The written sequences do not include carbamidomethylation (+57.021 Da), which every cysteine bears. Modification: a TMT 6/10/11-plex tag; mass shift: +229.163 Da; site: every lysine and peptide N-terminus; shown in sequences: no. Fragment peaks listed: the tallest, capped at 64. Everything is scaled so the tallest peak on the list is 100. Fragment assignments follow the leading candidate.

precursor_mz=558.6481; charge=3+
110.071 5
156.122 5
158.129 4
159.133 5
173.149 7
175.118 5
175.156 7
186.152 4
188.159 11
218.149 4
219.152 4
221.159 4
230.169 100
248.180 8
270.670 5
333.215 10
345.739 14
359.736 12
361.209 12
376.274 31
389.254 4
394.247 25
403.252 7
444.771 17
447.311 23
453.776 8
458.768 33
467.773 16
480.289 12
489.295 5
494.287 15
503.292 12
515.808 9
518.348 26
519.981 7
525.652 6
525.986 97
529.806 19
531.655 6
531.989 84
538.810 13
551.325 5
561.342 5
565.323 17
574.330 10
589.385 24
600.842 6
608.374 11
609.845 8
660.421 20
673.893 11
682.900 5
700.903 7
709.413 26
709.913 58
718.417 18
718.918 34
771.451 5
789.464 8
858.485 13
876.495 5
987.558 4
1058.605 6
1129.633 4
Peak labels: tag ion (230.169); prec-98^3 (525.986); b_4-98^2 (458.768); y_1 (376.274); y_3 (518.348); b_3-98^2 (394.247); y_4 (589.385); y_2 (447.311); y_5 (660.421); b_6-98^2 (529.806); b_7-98^2 (565.323); b_5-98^2 (494.287); y_7-98 (858.485); b_2^2 (359.736); b_1 (361.209); y_8-98^2 (608.374); a_1 (333.215); y_6 (789.464); b_8-98^2 (600.842); b_6-98 (1058.605); y_6-18 (771.451); b_7-98 (1129.633); b_5-98 (987.558)
Leading candidate: MKS[Phospho]EAAAAK
ID confidence: confident, 99%
Mass error: +2.0 ppm
Intensity explained: 52%
Backbone bonds with an ion: 8 of 8
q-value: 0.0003
Protein match: Uncharacterized protein (CHLRE_10g458600v5, A0A2K3DBQ1)
Location: 372-380
Taxon: Chlamydomonas reinhardtii
Stretches of unproven order: none

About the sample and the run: The specimen is from Chlamydomonas reinhardtii. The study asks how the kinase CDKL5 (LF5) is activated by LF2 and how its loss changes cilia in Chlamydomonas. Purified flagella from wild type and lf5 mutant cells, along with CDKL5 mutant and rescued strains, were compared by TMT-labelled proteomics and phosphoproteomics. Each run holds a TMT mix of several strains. Sample conditions: method: TMT 6-plex, Q Exactive Plus. Digestion protease: trypsin. The fragments were produced by HCD.